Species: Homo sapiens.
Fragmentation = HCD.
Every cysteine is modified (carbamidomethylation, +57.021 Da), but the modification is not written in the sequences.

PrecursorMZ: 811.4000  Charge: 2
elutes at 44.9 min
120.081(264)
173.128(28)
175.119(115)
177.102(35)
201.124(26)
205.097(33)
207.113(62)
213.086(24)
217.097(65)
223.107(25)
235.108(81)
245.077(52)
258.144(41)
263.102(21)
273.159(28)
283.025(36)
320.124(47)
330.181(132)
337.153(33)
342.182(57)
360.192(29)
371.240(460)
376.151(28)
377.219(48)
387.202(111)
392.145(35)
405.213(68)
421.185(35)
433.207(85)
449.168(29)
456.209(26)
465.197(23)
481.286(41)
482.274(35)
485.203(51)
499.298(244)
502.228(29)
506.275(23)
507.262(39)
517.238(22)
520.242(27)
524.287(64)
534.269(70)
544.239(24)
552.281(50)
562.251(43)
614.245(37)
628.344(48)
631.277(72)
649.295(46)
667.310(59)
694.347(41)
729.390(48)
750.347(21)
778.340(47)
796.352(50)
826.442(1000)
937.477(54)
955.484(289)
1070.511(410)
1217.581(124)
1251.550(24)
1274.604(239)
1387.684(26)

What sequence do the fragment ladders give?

A neutral mass of 1620.785 Da follows from the precursor at m/z 811.4000 with charge 2+.

Reading from the C-terminal end, the y series starts at water plus a proton (19.018):
y1 175.119: +156.101 = R
y3 371.240: +196.121 = possibly P + V
y4 499.298: +128.058 = Q
y5 628.344: +129.046 = E
y6 729.390: +101.046 = T
y7 826.442: +97.052 = P
y8 955.484: +129.042 = E
y9 1070.511: +115.027 = D
y10 1217.581: +147.070 = F
y11 1274.604: +57.023 = G
y12 1387.684: +113.080 = L/I
Last y -> MH+ (whole peptide): 234.11 = possibly A + Y, or F + S, or H + P

The b series goes from the N-terminus, and its starting value is a proton (1.007):
b2 235.108: +234.101 = possibly A + Y, or F + S, or H + P
b4 405.213: +170.105 = possibly A + V, or G + L/I
b5 552.281: +147.068 = F
b6 667.310: +115.029 = D
b7 796.352: +129.042 = E
b ion 1251.550: +455.198 = a gap of unknown composition
What is left from the last b ion to MH+ less water: 352.23 = a gap of unknown composition

Reading, N- to C-terminus: (234.101 Da)LGFDEPTEQ(196.121 Da)R (unresolved stretches are given as masses). Any L could be I.

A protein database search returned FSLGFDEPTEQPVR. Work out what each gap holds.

234.101: FS, 234.100 by calculation
196.121: PV, 196.121 by calculation
The whole peptide comes to 1620.778 Da, against 1620.785 measured.

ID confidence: 99%
Matched peaks:
y7: 826.44
y3: 371.24
y9: 1070.51
y8: 955.48
immonium F: 120.08
y4: 499.30
y11: 1274.60
b3-H2O: 330.18
y10: 1217.58
y1: 175.12
b4-H2O: 387.20
int. LGFD: 433.21
b2: 235.11
b5-H2O: 534.27
b4: 405.21
b2-H2O: 217.10
a5: 524.29
a2: 207.11
b6: 667.31
y8-H2O: 937.48
int. DE: 245.08
b7: 796.35
b5: 552.28
y5: 628.34
a4: 377.22
y6: 729.39
b7-H2O: 778.34
int. GFD: 320.12
b6-H2O: 649.30
int. SLG: 258.14
y4-H2O: 481.29
y12++: 694.35
int. FDE: 392.15
y4-NH3: 482.27
int. GF-CO: 177.10
int. GF: 205.10
int. GFDE: 449.17
int. SL-CO: 173.13
y12: 1387.68
int. SL: 201.12
int. PTEQ: 456.21
b11: 1251.55
int. FD: 263.10